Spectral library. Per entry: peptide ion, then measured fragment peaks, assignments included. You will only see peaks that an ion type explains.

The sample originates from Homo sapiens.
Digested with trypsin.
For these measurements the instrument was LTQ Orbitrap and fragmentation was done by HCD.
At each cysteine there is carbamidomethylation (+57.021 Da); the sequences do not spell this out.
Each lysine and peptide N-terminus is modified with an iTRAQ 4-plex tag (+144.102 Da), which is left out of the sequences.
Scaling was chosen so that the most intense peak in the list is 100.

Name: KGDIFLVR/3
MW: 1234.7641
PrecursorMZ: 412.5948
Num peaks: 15
120.08 18 imm. F
145.11 19 cleaved tag
158.09 10 y(1)-NH3
175.12 26 y(1)
209.16 11 b(1)++
237.67 8 b(2)++
274.19 6 y(2)
295.18 100 b(3)++
351.72 5 b(4)++
387.27 18 y(3)
425.26 5 b(5)++
534.34 27 y(4)
589.36 17 b(3)
647.42 32 y(5)
702.44 7 b(4)
Reliability: 99%

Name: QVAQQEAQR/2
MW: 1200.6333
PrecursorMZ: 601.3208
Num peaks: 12
112.09 15 imm. R-NH3
145.11 70 cleaved tag
158.09 27 y(1)-NH3
175.12 43 y(1)
273.17 39 b(1)
372.23 19 b(2)
374.21 100 y(3)
443.27 19 b(3)
503.25 25 y(4)
571.33 17 b(4)
631.31 56 y(5)
830.40 23 y(7)
Reliability: 99%

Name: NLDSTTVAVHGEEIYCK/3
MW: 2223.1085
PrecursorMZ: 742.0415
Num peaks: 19
110.07 49 imm. H
136.08 24 imm. Y
195.09 17 int(HG)
259.16 22 b(1)
291.22 99 y(1)
372.24 15 b(2)
434.22 15 y(2)-NH3
451.25 90 y(2)
487.27 100 b(3)
590.29 29 y(8)++
590.79 34 y(8)++ iso1
614.31 73 y(3)
657.33 15 b(5)-H2O
727.40 25 y(4)
740.37 21 b(13)-H2O++
758.38 36 b(6)-H2O
776.39 17 b(6)
857.45 16 b(7)-H2O
946.50 16 b(8)
Reliability: 99%

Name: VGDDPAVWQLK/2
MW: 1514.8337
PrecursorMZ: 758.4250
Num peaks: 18
141.10 4 int(PA-CO)
145.11 19 cleaved tag
159.09 5 imm. W
169.10 7 int(PA)
244.18 4 b(1)
291.22 61 y(1)
301.20 3 b(2)
404.30 37 y(2)
416.23 65 b(3)
513.24 3 b(4)-H2O
514.35 6 y(3)-H2O
515.33 17 y(3)-NH3
531.25 100 b(4)
532.36 4 y(3)
699.34 7 b(6)
718.44 20 y(4)
798.41 6 b(7)
985.60 9 y(7)
Reliability: 99%

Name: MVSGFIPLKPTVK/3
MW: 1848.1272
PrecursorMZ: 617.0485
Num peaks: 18
120.08 53 imm. F
145.11 52 cleaved tag
291.21 100 y(1)
390.28 23 y(2)
430.79 25 y(5)++
463.30 13 y(10)+++
483.34 21 int(PLK)
491.33 11 y(3)
501.26 12 b(4)-H2O
519.27 13 b(4)
535.86 60 y(7)++
570.37 12 y(4)-H2O
588.38 85 y(4)
631.38 17 b(9)++
638.35 24 a(5)
666.34 30 b(5)
737.97 11 y(11)++
779.43 17 b(6)
Reliability: 99%

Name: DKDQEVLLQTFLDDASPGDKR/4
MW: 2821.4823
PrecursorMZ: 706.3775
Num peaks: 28
120.08 24 imm. F
145.11 10 cleaved tag
175.12 6 y(1)
224.16 18 y(2)++
258.11 8 int(QE)
260.14 15 b(1)
270.11 8 int(PGD)
324.18 35 b(3)++
357.18 6 int(QEV)
358.71 11 y(5)++
388.21 28 b(4)++
437.75 19 y(7)++
447.32 83 y(2)
452.73 100 b(5)++
495.26 12 y(8)++
502.27 59 b(6)++
558.81 18 b(7)++
609.32 9 y(10)++
615.35 6 b(8)++
647.36 33 b(3)
679.38 6 b(9)++
682.85 12 y(11)++
716.42 22 y(5)
720.90 6 b(10)-H2O++
733.37 14 y(12)++
788.89 6 y(13)-NH3++
803.45 6 y(6)
904.46 8 b(5)
Reliability: 99%